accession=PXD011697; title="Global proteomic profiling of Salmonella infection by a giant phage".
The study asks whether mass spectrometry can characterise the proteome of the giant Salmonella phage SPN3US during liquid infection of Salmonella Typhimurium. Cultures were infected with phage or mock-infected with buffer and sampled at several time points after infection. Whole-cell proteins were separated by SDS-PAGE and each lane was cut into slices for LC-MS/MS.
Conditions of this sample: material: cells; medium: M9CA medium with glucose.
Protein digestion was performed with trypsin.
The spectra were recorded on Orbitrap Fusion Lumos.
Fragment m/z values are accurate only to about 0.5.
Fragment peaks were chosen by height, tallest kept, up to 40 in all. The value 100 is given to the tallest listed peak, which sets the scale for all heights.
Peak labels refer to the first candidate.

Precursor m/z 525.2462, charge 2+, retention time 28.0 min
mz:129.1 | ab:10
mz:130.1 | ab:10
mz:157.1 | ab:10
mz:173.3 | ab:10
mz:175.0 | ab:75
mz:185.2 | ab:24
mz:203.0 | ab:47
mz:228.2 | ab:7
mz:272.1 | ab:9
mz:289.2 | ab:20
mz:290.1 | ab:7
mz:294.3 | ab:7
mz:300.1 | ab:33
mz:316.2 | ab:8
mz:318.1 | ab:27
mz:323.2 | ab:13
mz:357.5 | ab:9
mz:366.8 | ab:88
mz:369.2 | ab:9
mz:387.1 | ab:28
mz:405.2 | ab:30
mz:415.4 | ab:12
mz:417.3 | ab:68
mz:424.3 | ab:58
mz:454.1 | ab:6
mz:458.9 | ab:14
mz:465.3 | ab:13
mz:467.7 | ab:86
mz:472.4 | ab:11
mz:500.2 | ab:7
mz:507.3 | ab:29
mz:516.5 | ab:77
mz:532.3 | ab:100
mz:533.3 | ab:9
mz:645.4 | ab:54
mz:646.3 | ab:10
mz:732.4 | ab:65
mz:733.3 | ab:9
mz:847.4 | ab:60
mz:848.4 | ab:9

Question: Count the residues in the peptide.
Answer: 9 amino acid residues.

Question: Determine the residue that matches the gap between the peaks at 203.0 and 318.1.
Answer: Subtraction gives 115.1, which matches the residue mass of aspartate (D) (115.0).

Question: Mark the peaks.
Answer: 532.3 y4 | 366.8 y6 2+ | 467.7 y8 2+ | 516.5 p-H2O 2+ | 175.0 a2 or y1 | 417.3 y3 | 732.4 y6 | 847.4 y7 | 424.3 y7 2+ | 645.4 y5 | 203.0 b2 | 300.1 b3-H2O | 405.2 b4 | 387.1 b4-H2O | 318.1 b3 | 185.2 b2-H2O | 289.2 y2 | 458.9 y8-H2O 2+ | 323.2 y5 2+ | 415.4 y7-H2O 2+ | 157.1 y1-H2O | 646.3 y5 13C | 272.1 y2-NH3 | 848.4 y7 13C | 533.3 y4 13C | 733.3 y6 13C | 500.2 b5-H2O

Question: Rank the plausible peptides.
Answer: DSDSLDKNR - 0.99